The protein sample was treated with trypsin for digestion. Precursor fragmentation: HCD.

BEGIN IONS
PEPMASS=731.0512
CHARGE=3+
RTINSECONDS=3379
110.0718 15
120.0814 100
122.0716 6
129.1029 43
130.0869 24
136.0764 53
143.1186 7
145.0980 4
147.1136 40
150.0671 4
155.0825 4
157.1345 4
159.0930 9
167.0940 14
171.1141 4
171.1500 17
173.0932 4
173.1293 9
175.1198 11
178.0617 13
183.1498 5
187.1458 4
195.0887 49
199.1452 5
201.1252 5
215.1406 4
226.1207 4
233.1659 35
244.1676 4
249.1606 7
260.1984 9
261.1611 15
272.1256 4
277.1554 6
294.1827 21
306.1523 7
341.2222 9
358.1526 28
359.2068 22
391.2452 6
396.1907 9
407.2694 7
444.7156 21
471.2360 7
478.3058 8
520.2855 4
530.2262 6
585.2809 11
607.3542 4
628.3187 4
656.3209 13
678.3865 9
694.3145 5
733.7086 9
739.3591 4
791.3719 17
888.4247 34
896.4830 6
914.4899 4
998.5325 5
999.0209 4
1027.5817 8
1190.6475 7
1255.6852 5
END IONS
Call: KDGVQLTATLYLPPGYDPSR (confidence 90%)
Modifications: none
Monoisotopic mass: 2190.1321 Da
Explained intensity: 25%
Bonds covered: 8 of 19
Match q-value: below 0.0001
Order not fixed by the main ion series: K1-T9, G15-D17, P18-S19
Fragment matches: 136.0764 [imm Y], 175.1198 [y1], 226.1207 [b2-H2O], 272.1256 [DGV internal], 341.2222 [VQL internal], 359.2068 [y3], 396.1907 [y7(2+)], 444.7156 [y8(2+)], 530.2262 [PPGYD internal], 694.3145 [y6], 791.3719 [y7], 888.4247 [y8], 914.4899 [b9], 1027.5817 [b10], 1190.6475 [b11]